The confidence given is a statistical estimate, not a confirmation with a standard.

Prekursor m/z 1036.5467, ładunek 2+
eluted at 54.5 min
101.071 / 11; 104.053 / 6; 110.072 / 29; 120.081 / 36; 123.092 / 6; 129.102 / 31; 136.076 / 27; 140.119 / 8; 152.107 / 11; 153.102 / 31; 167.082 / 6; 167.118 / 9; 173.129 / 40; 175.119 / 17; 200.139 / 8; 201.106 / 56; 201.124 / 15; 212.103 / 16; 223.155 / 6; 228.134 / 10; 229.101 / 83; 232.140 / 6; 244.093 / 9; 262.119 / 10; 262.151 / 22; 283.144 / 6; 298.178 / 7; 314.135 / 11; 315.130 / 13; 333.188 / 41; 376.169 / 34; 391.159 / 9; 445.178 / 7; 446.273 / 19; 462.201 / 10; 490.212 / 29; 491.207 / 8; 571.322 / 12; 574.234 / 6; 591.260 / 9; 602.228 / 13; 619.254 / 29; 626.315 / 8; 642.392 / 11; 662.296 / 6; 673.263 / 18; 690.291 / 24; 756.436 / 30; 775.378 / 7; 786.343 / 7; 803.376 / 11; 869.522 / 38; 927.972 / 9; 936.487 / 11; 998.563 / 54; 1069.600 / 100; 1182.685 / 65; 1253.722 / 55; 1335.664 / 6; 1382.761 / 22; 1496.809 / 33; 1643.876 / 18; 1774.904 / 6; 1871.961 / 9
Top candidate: TVPMFNEALAELNK[Crotonyl]IASR
Probability: 99%
Also possible: none close
Chemical formula: C92H150N24O28S
Error: +0.8 ppm
Explained intensity: 75%
Bonds covered: 16 of 17
Precursor neutral mass: 2071.079 Da
Stretches of unproven order: T1-V2
Peak assignments:
  104.05 Imm-M
  120.08 Imm-F
  173.13 a2
  175.12 y1
  200.14 int LN-CO
  201.11 int PM-CO
  201.12 b2
  228.13 int LN
  229.10 int PM
  244.09 int NE
  262.12 int FN
  262.15 y2
  298.18 b3
  315.13 int NEA
  333.19 y3
  376.17 int PMF
  391.16 int FNE
  446.27 y4
  462.20 int FNEA
  490.21 int PMFN
  619.25 int PMFNE
  642.39 y5
  690.29 int PMFNEA
  756.44 y6
  869.52 y7
  927.97 y16-NH3++
  936.49 y16++
  998.56 y8
  1069.60 y9
  1182.69 y10
  1253.72 y11
  1382.76 y12
  1496.81 y13
  1643.88 y14
  1774.90 y15
  1871.96 y16

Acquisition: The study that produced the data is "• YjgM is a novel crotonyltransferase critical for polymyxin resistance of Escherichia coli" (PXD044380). Sample: Escherichia coli. The study asks whether lysine crotonylation occurs in Escherichia coli and how the crotonyltransferase YjgM affects polymyxin resistance through crotonylation of PmrA. Crotonylated peptides were enriched from whole-cell protein digests and analysed by LC-MS/MS. Only one wild-type run is deposited here. Sample conditions: material: whole-cell protein; genotype: wild type; extract: crotonyl-lysine peptide enrichment. Cleavage enzyme: trypsin. The instrument was Q Exactive, and the fragmentation method was HCD.